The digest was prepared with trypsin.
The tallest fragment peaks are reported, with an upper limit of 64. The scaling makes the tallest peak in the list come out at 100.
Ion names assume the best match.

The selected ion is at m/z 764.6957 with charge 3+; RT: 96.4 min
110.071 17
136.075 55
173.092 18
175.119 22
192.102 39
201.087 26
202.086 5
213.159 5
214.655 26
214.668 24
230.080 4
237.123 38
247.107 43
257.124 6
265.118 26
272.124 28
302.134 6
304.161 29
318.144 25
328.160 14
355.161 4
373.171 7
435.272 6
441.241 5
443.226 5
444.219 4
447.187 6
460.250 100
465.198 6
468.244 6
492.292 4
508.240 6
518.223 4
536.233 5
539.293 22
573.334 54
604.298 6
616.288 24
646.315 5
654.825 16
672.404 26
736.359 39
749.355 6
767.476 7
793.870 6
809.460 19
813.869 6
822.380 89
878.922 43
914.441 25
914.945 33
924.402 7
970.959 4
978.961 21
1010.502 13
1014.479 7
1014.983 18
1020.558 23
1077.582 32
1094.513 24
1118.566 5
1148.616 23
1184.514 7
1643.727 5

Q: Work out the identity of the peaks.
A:
y1 +R	175.119
y4 +PTS	460.250
y5 +L	573.334
y6 +V	672.404
y7 +H	809.460
y9 +PN	1020.558
y10 +G	1077.582
y10++	539.293
y11 +A	1148.616
y12++ +C(+57.02)	654.825
y13++ +Y	736.359
y14++ +D	793.870
y15++ +G	822.380
y16++ +L	878.922
y17++ +A	914.441
y18++ +E	978.961
y19++ +A	1014.479
b2 +YT	265.118
b4 +AE	465.198
b5 +A	536.233
y4-NH3	443.226
y12-NH3++	646.315
y15-NH3++	813.869
b2-H2O	247.107
b3-H2O	318.144
b4-H2O	447.187
b5-H2O	518.223
a2	237.123
a5	508.240
internal TA	173.092
internal AE	201.087
internal VL	213.159
internal AEA	272.124
internal TAE	302.134
internal TAEA	373.171
immonium H	110.071
immonium Y	136.075
y17++ isotope	914.945

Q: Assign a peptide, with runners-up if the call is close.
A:
  YTAEALGDYC(+57.02)AGPNHVLPTSR (prob. 99%)

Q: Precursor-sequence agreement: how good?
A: The computed m/z is 764.6953; the error is therefore +0.5 ppm.

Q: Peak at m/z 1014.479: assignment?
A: It is y19++ at m/z 1014.479: the last 19 residues (AEALGDYCAGPNHVLPTSR), charge 2+.